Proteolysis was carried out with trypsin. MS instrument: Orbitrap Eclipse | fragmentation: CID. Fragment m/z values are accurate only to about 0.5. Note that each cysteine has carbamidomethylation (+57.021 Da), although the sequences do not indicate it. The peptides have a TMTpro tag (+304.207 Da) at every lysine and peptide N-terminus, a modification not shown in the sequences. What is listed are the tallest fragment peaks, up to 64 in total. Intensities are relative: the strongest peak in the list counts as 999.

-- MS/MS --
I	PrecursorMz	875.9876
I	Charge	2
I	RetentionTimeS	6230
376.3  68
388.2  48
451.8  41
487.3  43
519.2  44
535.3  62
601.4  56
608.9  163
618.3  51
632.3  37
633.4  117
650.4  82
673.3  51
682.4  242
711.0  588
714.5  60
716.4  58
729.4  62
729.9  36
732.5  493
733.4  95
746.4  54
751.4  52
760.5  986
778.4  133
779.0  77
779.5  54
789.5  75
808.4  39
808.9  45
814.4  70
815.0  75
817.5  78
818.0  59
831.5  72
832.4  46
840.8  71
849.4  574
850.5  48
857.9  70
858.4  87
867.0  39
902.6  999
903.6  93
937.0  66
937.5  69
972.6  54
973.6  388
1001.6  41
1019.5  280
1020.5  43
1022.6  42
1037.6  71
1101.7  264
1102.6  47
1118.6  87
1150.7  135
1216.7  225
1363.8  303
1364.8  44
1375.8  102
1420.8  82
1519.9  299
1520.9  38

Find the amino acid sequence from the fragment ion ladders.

With m/z 875.9876 and charge 2+, the precursor has a neutral mass of 1749.961 Da.

With water plus a proton (19.018) as the starting point, the y ladder from the C-terminus reads:
y 388.2: +369.2 = a stretch that the mass alone does not identify
y 535.3: +147.1 = F
y 650.4: +115.1 = D
y 778.4: +128.0 = Q
y 849.4: +71.0 = A
y 1019.5: +170.1 = a mass that would fit A + V, or G + L/I
y 1118.6: +99.1 = V
y 1375.8: +257.2 = a mass that would fit A + W, or C(+57.02) + P, or E + Q, or R + T
What is left from the last y ion to MH+: 375.2 = A with the terminal +304.21

The b ladder begins at 1.007 (a proton) and is read from the N-terminus:
b1 376.3: +375.3 = A with the terminal +304.21
b 732.5: +356.2 = a stretch that the mass alone does not identify
b 789.5: +57.0 = G
b 902.6: +113.1 = L/I
b 973.6: +71.0 = A
b 1101.7: +128.1 = Q
b 1216.7: +115.0 = D
b 1363.8: +147.1 = F
b 1420.8: +57.0 = G
b 1519.9: +99.1 = V
Remaining mass between the last b ion and MH+ - H2O: 213.1 = a mass that would fit G + R, or N + V

From these steps alone: A[257.2 Da]VGLAQDFGV[213.1 Da]. L is written for L/I.

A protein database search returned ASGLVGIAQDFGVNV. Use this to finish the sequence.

257.2 Da is SGL, whose residues add up to 257.138.
213.1 Da is NV, whose residues add up to 213.111.
Its calculated mass is 1749.959 Da, and the precursor gives 1749.961.

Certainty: 0.99
Peaks accounted for: 376.3 = b1; 388.2 = y4; 535.3 = y5; 632.3 = y6-H2O; 633.4 = b4 or y6-NH3; 650.4 = y6; 714.5 = b5-H2O; 732.5 = b5; 733.4 = b5 iso1; 778.4 = y7; 789.5 = b6; 831.5 = y8-H2O; 849.4 = y8; 850.5 = y8 iso1; 867.0 = prec-H2O^2+; 902.6 = b7; 903.6 = b7 iso1; 973.6 = b8; 1001.6 = y10-H2O; 1019.5 = y10; 1020.5 = y10 iso1; 1101.7 = b9; 1102.6 = b9 iso1; 1118.6 = y11; 1216.7 = b10; 1363.8 = b11; 1364.8 = b11 iso1; 1375.8 = y14; 1420.8 = b12; 1519.9 = b13; 1520.9 = b13 iso1